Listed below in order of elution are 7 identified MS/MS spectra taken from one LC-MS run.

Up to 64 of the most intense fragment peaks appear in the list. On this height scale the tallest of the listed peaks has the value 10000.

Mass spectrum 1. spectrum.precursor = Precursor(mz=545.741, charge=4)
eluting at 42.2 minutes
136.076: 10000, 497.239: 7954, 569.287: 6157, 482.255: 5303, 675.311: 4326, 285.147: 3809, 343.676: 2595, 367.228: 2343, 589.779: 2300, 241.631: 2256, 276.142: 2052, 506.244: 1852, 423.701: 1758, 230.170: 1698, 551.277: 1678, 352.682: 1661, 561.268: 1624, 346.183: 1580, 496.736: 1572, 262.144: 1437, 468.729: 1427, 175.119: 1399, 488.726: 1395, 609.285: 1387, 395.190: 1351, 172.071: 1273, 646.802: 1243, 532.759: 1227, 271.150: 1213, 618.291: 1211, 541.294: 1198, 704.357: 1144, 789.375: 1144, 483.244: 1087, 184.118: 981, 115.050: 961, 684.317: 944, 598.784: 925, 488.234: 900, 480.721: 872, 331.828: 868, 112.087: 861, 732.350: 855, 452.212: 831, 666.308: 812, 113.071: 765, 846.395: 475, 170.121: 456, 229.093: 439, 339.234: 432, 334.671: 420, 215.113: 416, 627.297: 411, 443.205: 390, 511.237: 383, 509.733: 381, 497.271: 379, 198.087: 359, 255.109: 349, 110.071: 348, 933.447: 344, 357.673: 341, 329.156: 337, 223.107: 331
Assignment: [+229.1629]-HDSYGGGGGAGGGGRGS[+79.9663]HGGGR isolated at M+1, 0.99
Modified residues: a TMT 6/10/11-plex tag on the N-terminus and phosphorylation on S17
Explained intensity: 80%
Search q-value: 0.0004
Source protein: Flagellar associated protein (CHLRE_03g144887v5, A0A2K3DV63)
Peak identities:
136.076: 10000 = Y immonium, 497.239: 7954 = y12-H3PO4²⁺, 569.287: 6157 = b3, 482.255: 5303 = b2, 675.311: 4326 = y18-H3PO4²⁺, 285.147: 3809 = b3²⁺, 343.676: 2595 = unknown, 367.228: 2343 = b1, 589.779: 2300 = y15-H3PO4²⁺, 241.631: 2256 = b2²⁺, 276.142: 2052 = b3-H2O²⁺, 506.244: 1852 = unknown, 423.701: 1758 = b6²⁺, 230.170: 1698 = tag ion, 551.277: 1678 = b3-H2O, 352.682: 1661 = unknown, 561.268: 1624 = y14-H3PO4²⁺, 346.183: 1580 = y4, 496.736: 1572 = unknown, 262.144: 1437 = unknown, 468.729: 1427 = y11-H3PO4²⁺, 175.119: 1399 = y1, 488.726: 1395 = unknown, 609.285: 1387 = y7-H3PO4, 395.190: 1351 = b5²⁺, 172.071: 1273 = internal GGG, 646.802: 1243 = y17-H3PO4²⁺, 532.759: 1227 = y13-H3PO4²⁺, 271.150: 1213 = y3-H2O, 618.291: 1211 = y16-H3PO4²⁺, 541.294: 1198 = a3, 704.357: 1144 = a4, 789.375: 1144 = b5, 483.244: 1087 = y5, 184.118: 981 = b1²⁺, 115.050: 961 = internal GG, 684.317: 944 = unknown, 598.784: 925 = unknown, 488.234: 900 = unknown, 480.721: 872 = b8²⁺, 331.828: 868 = unknown, 112.087: 861 = R-NH3 immonium, 732.350: 855 = b4, 452.212: 831 = b7²⁺, 666.308: 812 = unknown, 113.071: 765 = unknown, 846.395: 475 = b6, 170.121: 456 = unknown, 229.093: 439 = internal GGGG, 339.234: 432 = a1, 334.671: 420 = unknown, 215.113: 416 = y2-NH3, 627.297: 411 = unknown, 443.205: 390 = b7-H2O²⁺, 511.237: 383 = unknown, 509.733: 381 = unknown, 497.271: 379 = unknown, 198.087: 359 = unknown, 255.109: 349 = unknown, 110.071: 348 = H immonium, 933.447: 344 = unknown, 357.673: 341 = b4-H2O²⁺, 329.156: 337 = y4-NH3, 223.107: 331 = unknown

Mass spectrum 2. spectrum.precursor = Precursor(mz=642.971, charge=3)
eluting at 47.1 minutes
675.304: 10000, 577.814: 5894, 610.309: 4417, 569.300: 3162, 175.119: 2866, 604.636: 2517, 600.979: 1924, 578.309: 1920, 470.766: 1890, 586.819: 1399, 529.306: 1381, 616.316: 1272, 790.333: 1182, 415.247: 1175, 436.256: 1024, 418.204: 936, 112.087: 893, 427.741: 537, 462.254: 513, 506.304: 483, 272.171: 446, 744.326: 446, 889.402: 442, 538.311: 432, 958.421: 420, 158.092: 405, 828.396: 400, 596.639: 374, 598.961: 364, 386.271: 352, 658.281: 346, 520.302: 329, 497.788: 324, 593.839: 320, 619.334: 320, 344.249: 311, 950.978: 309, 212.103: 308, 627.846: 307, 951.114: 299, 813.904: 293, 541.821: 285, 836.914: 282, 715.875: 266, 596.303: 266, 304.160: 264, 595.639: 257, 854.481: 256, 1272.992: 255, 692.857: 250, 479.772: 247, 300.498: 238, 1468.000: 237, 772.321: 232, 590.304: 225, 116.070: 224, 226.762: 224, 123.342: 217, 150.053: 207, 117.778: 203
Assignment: [+229.1629]-RQSNRS[+79.9663]VN[+0.9840]GAENER, 0.90
Modified residues: a TMT 6/10/11-plex tag on the N-terminus, phosphorylation on S6 and deamidation on N8
Explained intensity: 57%
Source protein: Dynein axonemal intermediate chain 4 (BOP5, Q5XPS1)
Peak identities:
675.304: 10000 = y6, 577.814: 5894 = b8-H3PO4²⁺, 610.309: 4417 = parent-H3PO4³⁺, 569.300: 3162 = unknown, 175.119: 2866 = y1, 604.636: 2517 = unknown, 600.979: 1924 = unknown, 578.309: 1920 = unknown, 470.766: 1890 = b6-H3PO4²⁺, 586.819: 1399 = unknown, 529.306: 1381 = unknown, 616.316: 1272 = unknown, 790.333: 1182 = y7, 415.247: 1175 = unknown, 436.256: 1024 = b5²⁺, 418.204: 936 = y3, 112.087: 893 = R-NH3 immonium, 427.741: 537 = b5-NH3²⁺, 462.254: 513 = unknown, 506.304: 483 = unknown, 272.171: 446 = unknown, 744.326: 446 = unknown, 889.402: 442 = y8, 538.311: 432 = unknown, 958.421: 420 = y9-H3PO4, 158.092: 405 = y1-NH3, 828.396: 400 = unknown, 596.639: 374 = unknown, 598.961: 364 = unknown, 386.271: 352 = b1, 658.281: 346 = y6-NH3, 520.302: 329 = b7-H3PO4²⁺, 497.788: 324 = unknown, 593.839: 320 = unknown, 619.334: 320 = unknown, 344.249: 311 = unknown, 950.978: 309 = unknown, 212.103: 308 = unknown, 627.846: 307 = unknown, 951.114: 299 = unknown, 813.904: 293 = unknown, 541.821: 285 = unknown, 836.914: 282 = unknown, 715.875: 266 = unknown, 596.303: 266 = unknown, 304.160: 264 = y2, 595.639: 257 = unknown, 854.481: 256 = b5-NH3, 1272.992: 255 = unknown, 692.857: 250 = unknown, 479.772: 247 = unknown, 300.498: 238 = unknown, 1468.000: 237 = unknown, 772.321: 232 = y7-H2O, 590.304: 225 = unknown, 116.070: 224 = unknown, 226.762: 224 = unknown, 123.342: 217 = unknown, 150.053: 207 = unknown, 117.778: 203 = unknown

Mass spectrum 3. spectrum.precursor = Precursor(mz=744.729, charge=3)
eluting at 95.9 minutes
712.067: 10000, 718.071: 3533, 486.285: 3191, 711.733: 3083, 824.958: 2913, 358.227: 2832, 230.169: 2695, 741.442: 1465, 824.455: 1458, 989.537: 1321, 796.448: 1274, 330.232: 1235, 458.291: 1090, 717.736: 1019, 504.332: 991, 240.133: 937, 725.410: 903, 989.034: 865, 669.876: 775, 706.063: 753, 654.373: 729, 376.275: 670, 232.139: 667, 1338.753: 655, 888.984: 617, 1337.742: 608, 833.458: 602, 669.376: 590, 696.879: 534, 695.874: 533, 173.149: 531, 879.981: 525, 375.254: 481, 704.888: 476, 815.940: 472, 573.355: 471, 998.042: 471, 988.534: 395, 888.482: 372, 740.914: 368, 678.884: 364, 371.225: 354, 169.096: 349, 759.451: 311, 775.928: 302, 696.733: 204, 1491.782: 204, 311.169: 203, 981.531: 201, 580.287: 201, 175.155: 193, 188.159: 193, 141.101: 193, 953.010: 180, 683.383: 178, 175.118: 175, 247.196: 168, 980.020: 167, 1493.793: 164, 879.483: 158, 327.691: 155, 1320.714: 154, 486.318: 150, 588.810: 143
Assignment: [+229.1629]-QQPAAAPAAGGSRPAS[+79.9663]GAK[+229.1629] isolated at M+1, 0.98
Modified residues: a TMT 6/10/11-plex tag on the N-terminus, phosphorylation on S16 and a TMT 6/10/11-plex tag on K19
Explained intensity: 71%
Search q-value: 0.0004
Source protein: non-specific serine/threonine protein kinase (CHLRE_01g001800v5, A0A2K3E4Q7)
Peak identities:
712.067: 10000 = parent-H3PO4³⁺+i, 718.071: 3533 = unknown, 486.285: 3191 = b2, 711.733: 3083 = parent-H3PO4³⁺, 824.958: 2913 = y17-H3PO4²⁺+i, 358.227: 2832 = b1, 230.169: 2695 = tag ion, 741.442: 1465 = y6-H3PO4, 824.455: 1458 = y17-H3PO4²⁺, 989.537: 1321 = unknown, 796.448: 1274 = b6, 330.232: 1235 = a1, 458.291: 1090 = a2, 717.736: 1019 = unknown, 504.332: 991 = y3, 240.133: 937 = internal PAA, 725.410: 903 = b5, 989.034: 865 = unknown, 669.876: 775 = y13-H3PO4²⁺+i, 706.063: 753 = unknown, 654.373: 729 = b4, 376.275: 670 = y1, 232.139: 667 = unknown, 1338.753: 655 = y13-H3PO4+i, 888.984: 617 = y18-H3PO4²⁺+i, 1337.742: 608 = y13-H3PO4, 833.458: 602 = unknown, 669.376: 590 = y13-H3PO4²⁺, 696.879: 534 = b13²⁺, 695.874: 533 = unknown, 173.149: 531 = unknown, 879.981: 525 = unknown, 375.254: 481 = unknown, 704.888: 476 = y14-H3PO4²⁺, 815.940: 472 = unknown, 573.355: 471 = y4-H3PO4, 998.042: 471 = unknown, 988.534: 395 = unknown, 888.482: 372 = y18-H3PO4²⁺, 740.914: 368 = unknown, 678.884: 364 = unknown, 371.225: 354 = y6-H3PO4²⁺, 169.096: 349 = unknown, 759.451: 311 = unknown, 775.928: 302 = y16-H3PO4²⁺, 696.733: 204 = unknown, 1491.782: 204 = unknown, 311.169: 203 = internal PAAA, 981.531: 201 = unknown, 580.287: 201 = unknown, 175.155: 193 = unknown, 188.159: 193 = unknown, 141.101: 193 = unknown, 953.010: 180 = unknown, 683.383: 178 = unknown, 175.118: 175 = unknown, 247.196: 168 = unknown, 980.020: 167 = unknown, 1493.793: 164 = unknown, 879.483: 158 = unknown, 327.691: 155 = unknown, 1320.714: 154 = unknown, 486.318: 150 = y3-H2O, 588.810: 143 = unknown

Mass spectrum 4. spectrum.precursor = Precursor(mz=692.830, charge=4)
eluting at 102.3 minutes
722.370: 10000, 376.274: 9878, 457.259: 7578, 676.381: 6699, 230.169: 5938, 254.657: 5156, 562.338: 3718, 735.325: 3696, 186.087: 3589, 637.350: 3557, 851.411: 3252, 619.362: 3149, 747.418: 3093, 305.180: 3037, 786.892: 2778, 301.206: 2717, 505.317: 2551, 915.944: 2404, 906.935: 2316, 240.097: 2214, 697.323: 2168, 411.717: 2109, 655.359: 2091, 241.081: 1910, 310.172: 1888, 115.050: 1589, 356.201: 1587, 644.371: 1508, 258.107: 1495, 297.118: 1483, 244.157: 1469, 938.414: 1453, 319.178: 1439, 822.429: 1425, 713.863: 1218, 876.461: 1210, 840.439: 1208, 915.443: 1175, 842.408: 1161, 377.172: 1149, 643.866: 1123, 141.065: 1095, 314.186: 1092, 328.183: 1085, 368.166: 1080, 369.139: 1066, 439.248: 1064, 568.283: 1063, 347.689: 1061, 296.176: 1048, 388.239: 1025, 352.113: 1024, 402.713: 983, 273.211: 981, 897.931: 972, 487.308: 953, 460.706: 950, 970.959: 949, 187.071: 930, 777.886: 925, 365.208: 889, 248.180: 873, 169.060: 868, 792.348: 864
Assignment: [+229.1629]-ASS[+79.9663]PTGQQEEPARNEEAGGGEK[+229.1629] isolated at M+1, 0.98
Modified residues: a TMT 6/10/11-plex tag on the N-terminus, phosphorylation on S3 and a TMT 6/10/11-plex tag on K22
Explained intensity: 71%
Peak identities:
722.370: 10000 = y12²⁺, 376.274: 9878 = y1, 457.259: 7578 = b3-H3PO4, 676.381: 6699 = y5, 230.169: 5938 = tag ion, 254.657: 5156 = unknown, 562.338: 3718 = y3, 735.325: 3696 = b5-H2O, 186.087: 3589 = internal GQ, 637.350: 3557 = unknown, 851.411: 3252 = y14²⁺, 619.362: 3149 = y4, 747.418: 3093 = y6, 305.180: 3037 = unknown, 786.892: 2778 = y13²⁺, 301.206: 2717 = b1, 505.317: 2551 = y2, 915.944: 2404 = y15²⁺+i, 906.935: 2316 = y15-NH3²⁺, 240.097: 2214 = internal QE-H2O, 697.323: 2168 = internal PARNEE, 411.717: 2109 = unknown, 655.359: 2091 = b5-H3PO4, 241.081: 1910 = unknown, 310.172: 1888 = unknown, 115.050: 1589 = internal GG, 356.201: 1587 = unknown, 644.371: 1508 = unknown, 258.107: 1495 = internal QE, 297.118: 1483 = unknown, 244.157: 1469 = y2-H2O²⁺, 938.414: 1453 = b7, 319.178: 1439 = unknown, 822.429: 1425 = unknown, 713.863: 1218 = y12-NH3²⁺, 876.461: 1210 = y7, 840.439: 1208 = b7-H3PO4, 915.443: 1175 = y15²⁺, 842.408: 1161 = y14-H2O²⁺, 377.172: 1149 = unknown, 643.866: 1123 = unknown, 141.065: 1095 = unknown, 314.186: 1092 = unknown, 328.183: 1085 = unknown, 368.166: 1080 = unknown, 369.139: 1066 = unknown, 439.248: 1064 = unknown, 568.283: 1063 = internal PARNE, 347.689: 1061 = unknown, 296.176: 1048 = unknown, 388.239: 1025 = b2, 352.113: 1024 = unknown, 402.713: 983 = unknown, 273.211: 981 = a1, 897.931: 972 = unknown, 487.308: 953 = y2-H2O, 460.706: 950 = unknown, 970.959: 949 = y16-NH3²⁺, 187.071: 930 = internal GE, 777.886: 925 = y13-H2O²⁺, 365.208: 889 = y6-H2O²⁺, 248.180: 873 = unknown, 169.060: 868 = internal GE-H2O, 792.348: 864 = b6-H2O

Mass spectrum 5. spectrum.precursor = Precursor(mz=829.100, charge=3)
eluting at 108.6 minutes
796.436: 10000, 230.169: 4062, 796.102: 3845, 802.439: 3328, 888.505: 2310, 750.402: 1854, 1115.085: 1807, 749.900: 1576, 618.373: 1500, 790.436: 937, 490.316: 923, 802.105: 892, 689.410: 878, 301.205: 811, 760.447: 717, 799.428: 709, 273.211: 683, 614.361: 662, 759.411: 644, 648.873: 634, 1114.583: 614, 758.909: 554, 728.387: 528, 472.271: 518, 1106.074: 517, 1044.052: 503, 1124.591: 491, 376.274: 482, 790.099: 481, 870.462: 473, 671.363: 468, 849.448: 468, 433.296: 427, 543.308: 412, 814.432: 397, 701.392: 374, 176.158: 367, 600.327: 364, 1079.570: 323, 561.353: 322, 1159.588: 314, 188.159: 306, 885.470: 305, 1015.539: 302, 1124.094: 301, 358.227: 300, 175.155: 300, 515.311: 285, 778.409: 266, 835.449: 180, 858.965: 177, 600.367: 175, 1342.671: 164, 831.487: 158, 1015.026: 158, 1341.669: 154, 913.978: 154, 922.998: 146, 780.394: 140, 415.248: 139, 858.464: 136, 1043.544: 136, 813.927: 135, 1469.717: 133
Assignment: [+229.1629]-AGGGAGAGAAK[+229.1629]S[+79.9663]SDGAAAGAGGK[+229.1629] isolated at M+1, 0.85; [+229.1629]-AGGGAGAGAAK[+229.1629]SS[+79.9663]DGAAAGAGGK[+229.1629] isolated at M+1, 0.10
Modified residues: a TMT 6/10/11-plex tag on the N-terminus, a TMT 6/10/11-plex tag on K11, phosphorylation on S12 and a TMT 6/10/11-plex tag on K23
Explained intensity: 73%
Peak identities for the first candidate:
796.436: 10000 = parent-H3PO4³⁺+i, 230.169: 4062 = tag ion, 796.102: 3845 = parent-H3PO4³⁺, 802.439: 3328 = unknown, 888.505: 2310 = y9, 750.402: 1854 = b14-H3PO4²⁺+i, 1115.085: 1807 = unknown, 749.900: 1576 = b14-H3PO4²⁺, 618.373: 1500 = y5, 790.436: 937 = unknown, 490.316: 923 = y3, 802.105: 892 = unknown, 689.410: 878 = y6, 301.205: 811 = b1, 760.447: 717 = y7, 799.428: 709 = b9, 273.211: 683 = a1, 614.361: 662 = b11²⁺, 759.411: 644 = unknown, 648.873: 634 = b12-H3PO4²⁺, 1114.583: 614 = unknown, 758.909: 554 = unknown, 728.387: 528 = b8, 472.271: 518 = b4, 1106.074: 517 = unknown, 1044.052: 503 = y22-H3PO4²⁺+i, 1124.591: 491 = unknown, 376.274: 482 = y1, 790.099: 481 = unknown, 870.462: 473 = b10, 671.363: 468 = b7, 849.448: 468 = b17-H3PO4²⁺, 433.296: 427 = y2, 543.308: 412 = b5, 814.432: 397 = b16-H3PO4²⁺+i, 701.392: 374 = unknown, 176.158: 367 = unknown, 600.327: 364 = b6, 1079.570: 323 = unknown, 561.353: 322 = y4, 1159.588: 314 = y12-H3PO4, 188.159: 306 = unknown, 885.470: 305 = unknown, 1015.539: 302 = unknown, 1124.094: 301 = unknown, 358.227: 300 = b2, 175.155: 300 = unknown, 515.311: 285 = a5, 778.409: 266 = b15-H3PO4²⁺, 835.449: 180 = unknown, 858.965: 177 = y16-H3PO4²⁺+i, 600.367: 175 = unknown, 1342.671: 164 = unknown, 831.487: 158 = y8, 1015.026: 158 = unknown, 1341.669: 154 = unknown, 913.978: 154 = unknown, 922.998: 146 = unknown, 780.394: 140 = unknown, 415.248: 139 = b3, 858.464: 136 = y16-H3PO4²⁺, 1043.544: 136 = y22-H3PO4²⁺, 813.927: 135 = b16-H3PO4²⁺, 1469.717: 133 = unknown

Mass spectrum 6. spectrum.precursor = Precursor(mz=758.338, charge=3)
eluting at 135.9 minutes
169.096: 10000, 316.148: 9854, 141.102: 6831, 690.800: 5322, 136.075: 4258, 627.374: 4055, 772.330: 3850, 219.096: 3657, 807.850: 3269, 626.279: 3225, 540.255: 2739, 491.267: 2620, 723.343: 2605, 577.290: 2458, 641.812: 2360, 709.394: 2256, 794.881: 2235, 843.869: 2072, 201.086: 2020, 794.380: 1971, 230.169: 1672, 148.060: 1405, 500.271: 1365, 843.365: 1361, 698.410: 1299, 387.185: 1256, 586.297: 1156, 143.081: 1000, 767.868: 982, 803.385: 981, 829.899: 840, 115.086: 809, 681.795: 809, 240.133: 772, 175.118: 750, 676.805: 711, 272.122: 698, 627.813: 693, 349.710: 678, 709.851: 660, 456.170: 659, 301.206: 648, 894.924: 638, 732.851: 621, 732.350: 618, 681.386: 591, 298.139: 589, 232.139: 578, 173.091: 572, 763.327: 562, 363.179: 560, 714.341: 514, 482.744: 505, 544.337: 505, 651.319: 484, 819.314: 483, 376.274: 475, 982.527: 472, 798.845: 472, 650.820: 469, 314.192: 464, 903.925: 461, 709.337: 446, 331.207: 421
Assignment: [+229.1629]-ASRT[+79.9663]APADGDEYAAAEAPAE isolated at M+1, 0.85; [+229.1629]-AS[+79.9663]RTAPADGDEYAAAEAPAE isolated at M+1, 0.15
Modified residues: a TMT 6/10/11-plex tag on the N-terminus and phosphorylation on T4
Explained intensity: 84%
Peak identities for the first candidate:
169.096: 10000 = internal AP, 316.148: 9854 = y3, 141.102: 6831 = internal AP-CO, 690.800: 5322 = b11²⁺, 136.075: 4258 = Y immonium, 627.374: 4055 = b4-H3PO4, 772.330: 3850 = b12²⁺, 219.096: 3657 = y2, 807.850: 3269 = b13²⁺, 626.279: 3225 = b10²⁺, 540.255: 2739 = b8²⁺, 491.267: 2620 = b8-H3PO4²⁺, 723.343: 2605 = b12-H3PO4²⁺, 577.290: 2458 = b10-H3PO4²⁺, 641.812: 2360 = b11-H3PO4²⁺, 709.394: 2256 = unknown, 794.881: 2235 = b14-H3PO4²⁺+i, 843.869: 2072 = b14²⁺+i, 201.086: 2020 = y2-H2O, 794.380: 1971 = b14-H3PO4²⁺, 230.169: 1672 = tag ion, 148.060: 1405 = y1, 500.271: 1365 = unknown, 843.365: 1361 = b14²⁺, 698.410: 1299 = b5-H3PO4, 387.185: 1256 = y4, 586.297: 1156 = unknown, 143.081: 1000 = internal AA, 767.868: 982 = unknown, 803.385: 981 = unknown, 829.899: 840 = b15-H3PO4²⁺, 115.086: 809 = internal AA-CO, 681.795: 809 = b11-H2O²⁺, 240.133: 772 = internal APA, 175.118: 750 = unknown, 676.805: 711 = unknown, 272.122: 698 = internal AAE, 627.813: 693 = unknown, 349.710: 678 = b5-H3PO4²⁺, 709.851: 660 = unknown, 456.170: 659 = internal PADGD, 301.206: 648 = b1, 894.924: 638 = unknown, 732.851: 621 = unknown, 732.350: 618 = unknown, 681.386: 591 = unknown, 298.139: 589 = y3-H2O, 232.139: 578 = unknown, 173.091: 572 = unknown, 763.327: 562 = b12-H2O²⁺, 363.179: 560 = b4²⁺, 714.341: 514 = unknown, 482.744: 505 = b7²⁺, 544.337: 505 = b3, 651.319: 484 = unknown, 819.314: 483 = unknown, 376.274: 475 = unknown, 982.527: 472 = unknown, 798.845: 472 = b13-H2O²⁺, 650.820: 469 = unknown, 314.192: 464 = b4-H3PO4²⁺, 903.925: 461 = unknown, 709.337: 446 = unknown, 331.207: 421 = unknown

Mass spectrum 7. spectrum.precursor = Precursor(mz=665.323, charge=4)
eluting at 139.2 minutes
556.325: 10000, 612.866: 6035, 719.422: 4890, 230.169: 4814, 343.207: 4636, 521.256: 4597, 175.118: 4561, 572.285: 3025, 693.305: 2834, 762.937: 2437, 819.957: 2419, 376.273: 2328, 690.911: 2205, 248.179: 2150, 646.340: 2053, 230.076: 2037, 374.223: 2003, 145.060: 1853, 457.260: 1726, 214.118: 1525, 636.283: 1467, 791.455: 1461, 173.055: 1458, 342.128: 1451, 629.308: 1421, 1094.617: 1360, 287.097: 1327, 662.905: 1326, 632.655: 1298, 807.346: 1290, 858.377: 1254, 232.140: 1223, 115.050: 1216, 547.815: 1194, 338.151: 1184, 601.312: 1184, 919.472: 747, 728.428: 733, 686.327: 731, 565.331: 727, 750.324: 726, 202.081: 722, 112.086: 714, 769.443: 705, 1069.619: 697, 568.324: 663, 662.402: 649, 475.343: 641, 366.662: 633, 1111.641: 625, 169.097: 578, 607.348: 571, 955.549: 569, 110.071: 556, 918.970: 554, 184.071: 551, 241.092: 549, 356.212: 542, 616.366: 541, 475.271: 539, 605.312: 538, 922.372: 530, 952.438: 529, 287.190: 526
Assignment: [+229.1629]-GSM[+15.9949]N[+0.9840]GGGDGGS[+79.9663]GGVLPVIRPHSPAR, 0.85; something unlisted, 0.15
Modified residues: a TMT 6/10/11-plex tag on the N-terminus, oxidation on M3, deamidation on N4 and phosphorylation on S11
Explained intensity: 77%
Source protein: Uncharacterized protein (CHLRE_07g313900v5, A0A2K3DII5)
Peak identities:
556.325: 10000 = y10-H2O²⁺, 612.866: 6035 = y11-H2O²⁺, 719.422: 4890 = y14-H2O²⁺, 230.169: 4814 = tag ion, 343.207: 4636 = y3, 521.256: 4597 = b3, 175.118: 4561 = y1, 572.285: 3025 = b4-CH4SO, 693.305: 2834 = b5, 762.937: 2437 = y15-H3PO4²⁺, 819.957: 2419 = y17-H3PO4²⁺, 376.273: 2328 = unknown, 690.911: 2205 = y13-H2O²⁺, 248.179: 2150 = unknown, 646.340: 2053 = y6-H2O, 230.076: 2037 = internal N[+0.9840]GG, 374.223: 2003 = b2, 145.060: 1853 = internal N[+0.9840]G-CO, 457.260: 1726 = b3-CH4SO, 214.118: 1525 = internal GGV, 636.283: 1467 = b4, 791.455: 1461 = y16-H3PO4²⁺, 173.055: 1458 = internal N[+0.9840]G, 342.128: 1451 = unknown, 629.308: 1421 = b5-CH4SO, 1094.617: 1360 = unknown, 287.097: 1327 = internal N[+0.9840]GGG, 662.905: 1326 = unknown, 632.655: 1298 = unknown, 807.346: 1290 = b7, 858.377: 1254 = b8-CH4SO, 232.140: 1223 = unknown, 115.050: 1216 = internal GG, 547.815: 1194 = unknown, 338.151: 1184 = unknown, 601.312: 1184 = unknown, 919.472: 747 = unknown, 728.428: 733 = y14²⁺, 686.327: 731 = b6-CH4SO, 565.331: 727 = y10²⁺, 750.324: 726 = b6, 202.081: 722 = unknown, 112.086: 714 = R-NH3 immonium, 769.443: 705 = unknown, 1069.619: 697 = unknown, 568.324: 663 = unknown, 662.402: 649 = y12-H2O²⁺, 475.343: 641 = unknown, 366.662: 633 = unknown, 1111.641: 625 = y10-H2O, 169.097: 578 = internal PA, 607.348: 571 = unknown, 955.549: 569 = unknown, 110.071: 556 = H immonium, 918.970: 554 = unknown, 184.071: 551 = unknown, 241.092: 549 = unknown, 356.212: 542 = b2-H2O, 616.366: 541 = unknown, 475.271: 539 = unknown, 605.312: 538 = unknown, 922.372: 530 = b8, 952.438: 529 = unknown, 287.190: 526 = b1

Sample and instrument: The sample derives from Chlamydomonas reinhardtii. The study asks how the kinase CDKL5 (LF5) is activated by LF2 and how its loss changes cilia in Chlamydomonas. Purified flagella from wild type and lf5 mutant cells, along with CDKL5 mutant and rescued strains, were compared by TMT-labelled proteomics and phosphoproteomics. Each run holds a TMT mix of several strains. Proteolytic enzyme: trypsin. The data were collected using HCD fragmentation.